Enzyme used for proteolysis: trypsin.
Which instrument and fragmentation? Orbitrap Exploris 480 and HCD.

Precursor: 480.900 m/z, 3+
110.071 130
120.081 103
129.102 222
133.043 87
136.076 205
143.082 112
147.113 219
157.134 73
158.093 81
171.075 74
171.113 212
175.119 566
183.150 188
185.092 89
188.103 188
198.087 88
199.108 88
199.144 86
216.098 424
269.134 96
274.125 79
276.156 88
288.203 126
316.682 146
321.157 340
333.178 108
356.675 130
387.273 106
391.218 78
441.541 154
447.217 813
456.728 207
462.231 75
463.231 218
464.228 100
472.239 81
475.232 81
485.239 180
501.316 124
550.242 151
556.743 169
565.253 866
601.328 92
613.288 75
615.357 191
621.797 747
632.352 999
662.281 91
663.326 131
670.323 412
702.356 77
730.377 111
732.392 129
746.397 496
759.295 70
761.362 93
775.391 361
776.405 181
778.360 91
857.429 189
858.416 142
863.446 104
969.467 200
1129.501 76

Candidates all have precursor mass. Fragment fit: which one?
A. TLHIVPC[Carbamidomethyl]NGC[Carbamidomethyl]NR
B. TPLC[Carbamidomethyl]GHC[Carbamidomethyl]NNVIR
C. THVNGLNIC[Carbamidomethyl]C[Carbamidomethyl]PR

Option B. Matched b and y ions: 2 for A, 14 for B and 2 for C.

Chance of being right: 0.99
Labelled peaks: y1 at 175.119, y2 at 288.203, y3 at 387.273, y4 at 501.316, y5 at 615.357, y6 at 775.391, y7 2+ at 456.728, y8 at 969.467, y8 2+ at 485.239, y9 at 1129.501, y9 2+ at 565.253, y10 2+ at 621.797, y11 2+ at 670.323, y11 3+ at 447.217, b2 at 199.108, y1-NH3 at 158.093, y9-NH3 2+ at 556.743, y10-NH3 2+ at 613.288, a2 at 171.113, imm. H at 110.071, imm. C(cam) at 133.043